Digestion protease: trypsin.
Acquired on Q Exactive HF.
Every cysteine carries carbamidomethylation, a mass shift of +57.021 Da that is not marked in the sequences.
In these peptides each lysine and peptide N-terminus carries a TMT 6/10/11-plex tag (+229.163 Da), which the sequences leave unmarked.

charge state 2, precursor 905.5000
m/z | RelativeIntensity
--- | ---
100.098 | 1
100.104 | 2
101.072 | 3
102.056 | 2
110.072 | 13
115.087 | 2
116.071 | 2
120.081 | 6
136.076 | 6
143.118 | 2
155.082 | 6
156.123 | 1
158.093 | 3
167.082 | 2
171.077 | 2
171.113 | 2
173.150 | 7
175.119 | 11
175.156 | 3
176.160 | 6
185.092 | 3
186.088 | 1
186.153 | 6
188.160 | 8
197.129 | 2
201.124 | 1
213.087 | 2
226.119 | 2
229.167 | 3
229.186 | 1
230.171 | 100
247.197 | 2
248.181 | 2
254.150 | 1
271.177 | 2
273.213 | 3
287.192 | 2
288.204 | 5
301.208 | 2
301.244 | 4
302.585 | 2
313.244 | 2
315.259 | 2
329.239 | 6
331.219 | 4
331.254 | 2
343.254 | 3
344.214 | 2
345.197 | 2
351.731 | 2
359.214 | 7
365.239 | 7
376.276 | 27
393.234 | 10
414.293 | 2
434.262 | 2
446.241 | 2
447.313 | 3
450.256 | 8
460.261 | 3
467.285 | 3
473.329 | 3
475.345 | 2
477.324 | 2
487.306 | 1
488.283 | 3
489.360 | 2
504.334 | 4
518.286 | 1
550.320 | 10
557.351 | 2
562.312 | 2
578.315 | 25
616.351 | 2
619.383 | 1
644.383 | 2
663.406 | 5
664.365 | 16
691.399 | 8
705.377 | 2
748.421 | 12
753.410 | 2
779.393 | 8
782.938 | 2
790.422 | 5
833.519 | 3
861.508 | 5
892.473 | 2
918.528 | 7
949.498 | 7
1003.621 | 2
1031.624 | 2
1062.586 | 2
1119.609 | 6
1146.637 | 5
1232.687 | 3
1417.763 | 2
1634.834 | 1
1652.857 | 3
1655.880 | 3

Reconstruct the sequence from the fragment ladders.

In neutral form, the 2+ precursor at m/z 905.5000 has a mass of 1808.985 Da.

y ladder as read from the C-terminus, with water plus a proton (19.018) as the base:
y1 376.276: +357.258 = K(+229.16)
y2 504.334: +128.058 = Q
y3 664.365: +160.031 = C(+57.02)
y4 779.393: +115.028 = D
y5 892.473: +113.080 = L/I
y6 949.498: +57.025 = G
y7 1062.586: +113.088 = L/I
y8 1119.609: +57.023 = G
y9 1232.687: +113.078 = L/I
y11 1417.763: +185.076 = a gap that may be A + N, or G + Q (this step gives no order)
Step from the final y ion to the whole peptide (MH+): 392.23 = Y with the terminal +229.16

Series: b; read from: N-terminus; start: a proton (1.007):
b1 393.234: +392.227 = Y with the terminal +229.16
b2 450.256: +57.022 = G
b3 578.315: +128.059 = Q
b4 691.399: +113.084 = L/I
b5 748.421: +57.022 = G
b6 861.508: +113.087 = L/I
b7 918.528: +57.020 = G
b9 1146.637: +228.109 = a gap that may be D + L/I, or E + V, or M + P (this step gives no order)
The whole peptide (MH+ - H2O) lies 645.35 above the last b ion, matching a gap of unknown composition

Result: YGQLGLGIDCQK, 1808.986 Da (calculated). Telling L from I takes more than these masses.

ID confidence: almost certain, 99%
Interpreted peaks:
  376.276 y1
  504.334 y2
  664.365 y3
  779.393 y4
  892.473 y5
  949.498 y6
  1062.586 y7
  1119.609 y8
  1232.687 y9
  1417.763 y11
  393.234 b1
  450.256 b2
  578.315 b3
  691.399 b4
  748.421 b5
  861.508 b6
  918.528 b7
  1146.637 b9
  487.306 y2-NH3
  365.239 a1
  550.320 a3
  663.406 a4
  101.072 Q immonium
  136.076 Y immonium
  230.171 whole tag